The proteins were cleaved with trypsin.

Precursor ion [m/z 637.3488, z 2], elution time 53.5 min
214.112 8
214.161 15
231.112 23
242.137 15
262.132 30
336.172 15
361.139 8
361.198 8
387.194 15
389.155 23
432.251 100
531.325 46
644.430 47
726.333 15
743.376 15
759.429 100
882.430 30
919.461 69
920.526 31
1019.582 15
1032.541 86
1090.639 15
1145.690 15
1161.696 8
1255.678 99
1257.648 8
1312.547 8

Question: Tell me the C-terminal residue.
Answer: R, arginine.

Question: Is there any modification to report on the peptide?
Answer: Affirmative: carbamidomethylation on C4.

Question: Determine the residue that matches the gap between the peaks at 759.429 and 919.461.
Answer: The two peaks differ by 160.032; this matches cysteine (C) with carbamidomethylation, residue mass 160.031.

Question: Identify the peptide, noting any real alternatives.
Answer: QLLC[Carbamidomethyl]DLVGISR
Confidence: almost certain
Lower-ranked matches: none close

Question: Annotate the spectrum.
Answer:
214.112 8 unassigned
214.161 15 a2
231.112 23 unassigned
242.137 15 unassigned
262.132 30 unassigned
336.172 15 unassigned
361.139 8 unassigned
361.198 8 unassigned
387.194 15 unassigned
389.155 23 unassigned
432.251 100 y4
531.325 46 y5
644.430 47 unassigned
726.333 15 b6-NH3
743.376 15 b6
759.429 100 y7
882.430 30 b8-NH3
919.461 69 y8
920.526 31 unassigned
1019.582 15 unassigned
1032.541 86 y9
1090.639 15 unassigned
1145.690 15 unassigned
1161.696 8 unassigned
1255.678 99 unassigned
1257.648 8 unassigned
1312.547 8 unassigned

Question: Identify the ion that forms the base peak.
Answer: You are looking at y4 at m/z 432.251, which corresponds to the last 4 residues (GISR), charge 1+.

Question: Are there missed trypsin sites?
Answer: Zero.

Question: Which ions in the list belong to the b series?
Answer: b6.

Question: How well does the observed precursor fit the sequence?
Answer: The theoretical m/z is 637.3503, which gives an error of -2.3 ppm.